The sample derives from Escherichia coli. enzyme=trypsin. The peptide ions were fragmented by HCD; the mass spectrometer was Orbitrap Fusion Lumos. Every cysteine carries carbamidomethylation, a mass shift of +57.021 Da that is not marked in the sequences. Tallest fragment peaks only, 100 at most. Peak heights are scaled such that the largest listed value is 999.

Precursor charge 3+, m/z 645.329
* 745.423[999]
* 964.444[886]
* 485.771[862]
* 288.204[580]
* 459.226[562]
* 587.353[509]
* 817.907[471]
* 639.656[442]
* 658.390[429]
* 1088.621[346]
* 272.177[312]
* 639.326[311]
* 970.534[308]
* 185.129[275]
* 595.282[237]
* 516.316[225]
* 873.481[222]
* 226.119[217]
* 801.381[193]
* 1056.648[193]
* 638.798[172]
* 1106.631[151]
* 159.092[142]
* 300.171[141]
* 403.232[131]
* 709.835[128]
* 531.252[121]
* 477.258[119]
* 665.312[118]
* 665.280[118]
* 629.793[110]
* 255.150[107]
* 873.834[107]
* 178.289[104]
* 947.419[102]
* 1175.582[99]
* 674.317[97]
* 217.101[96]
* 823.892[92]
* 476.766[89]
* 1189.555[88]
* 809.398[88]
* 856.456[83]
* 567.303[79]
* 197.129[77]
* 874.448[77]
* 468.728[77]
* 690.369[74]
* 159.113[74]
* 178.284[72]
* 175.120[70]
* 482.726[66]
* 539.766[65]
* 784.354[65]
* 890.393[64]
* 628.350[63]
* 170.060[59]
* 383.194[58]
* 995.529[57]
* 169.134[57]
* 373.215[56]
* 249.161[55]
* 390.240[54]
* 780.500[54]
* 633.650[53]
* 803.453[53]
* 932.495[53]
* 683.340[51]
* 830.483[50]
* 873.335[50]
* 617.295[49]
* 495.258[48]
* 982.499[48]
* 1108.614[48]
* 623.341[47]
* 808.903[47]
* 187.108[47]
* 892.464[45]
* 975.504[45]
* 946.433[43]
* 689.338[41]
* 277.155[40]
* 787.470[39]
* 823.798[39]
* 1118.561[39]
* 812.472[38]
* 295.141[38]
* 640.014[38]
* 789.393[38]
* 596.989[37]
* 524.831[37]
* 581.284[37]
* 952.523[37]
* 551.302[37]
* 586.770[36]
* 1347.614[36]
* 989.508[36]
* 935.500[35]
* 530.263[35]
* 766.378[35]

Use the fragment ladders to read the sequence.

The neutral mass calculated from the precursor m/z 645.329 and charge 3+ is 1932.965 Da.

Here is the y series, read from the C-terminus and starting from water plus a proton (19.018):
y1 175.120: +156.102 = R
y2 288.204: +113.084 = L/I
y3 403.232: +115.028 = D
y4 516.316: +113.084 = L/I
y5 587.353: +71.037 = A
y6 658.390: +71.037 = A
y7 745.423: +87.033 = S
y8 873.481: +128.058 = Q
y9 970.534: +97.053 = P
Step from the final y ion to the whole peptide (MH+): 963.44 = a gap, not read here

b ladder as read from the N-terminus, with a proton (1.007) as the base:
b2 300.171: +299.164 = maybe L/I + W; order not shown
b? 801.381: +501.210 = a gap, not read here
b? 964.444: +163.063 = Y
b? 1189.555: +225.111 = maybe P + Q; order not shown
b? 1347.614: +158.059 = maybe A + S, or G + T; order not shown

So far the sequence reads {299.164}{501.210}YPQSAALDLR, with masses in place of the unread parts. L = Leu or Ile.

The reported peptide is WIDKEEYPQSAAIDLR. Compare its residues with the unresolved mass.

299.164 Da is WI, whose residues add up to 299.163.
501.210 Da is DKEE, whose residues add up to 501.207.
The peptide's calculated mass is 1932.958 Da.

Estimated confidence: 0.99
Fragment assignments: {"imm(W)": 159.092, "y1": 175.120, "AI internal": 185.129, "PQ internal": 226.119, "a2": 272.177, "y2": 288.204, "b2": 300.171, "y7²⁺": 373.215, "y3": 403.232, "y9-H2O²⁺": 476.766, "y9-NH3²⁺": 477.258, "b7²⁺": 482.726, "y9²⁺": 485.771, "y4": 516.316, "b8²⁺": 531.252, "y10²⁺": 567.303, "b9-NH3²⁺": 586.770, "y5": 587.353, "b9²⁺": 595.282, "b10-H2O²⁺": 629.793, "b10²⁺": 638.798, "precursor-H2O³⁺": 639.326, "precursor-NH3³⁺": 639.656, "y6": 658.390, "b11-H2O²⁺": 665.312, "b11²⁺": 674.317, "b12²⁺": 709.835, "y7": 745.423, "b13²⁺": 766.378, "b6-NH3": 784.354, "b6": 801.381, "y14-H2O²⁺": 808.903, "y14-NH3²⁺": 809.398, "y14²⁺": 817.907, "b14²⁺": 823.892, "y8-NH3": 856.456, "y8": 873.481, "y15²⁺": 874.448, "b7-H2O": 946.433, "b7-NH3": 947.419, "y9-H2O": 952.523, "b7": 964.444, "y9": 970.534, "b9": 1189.555, "b11": 1347.614}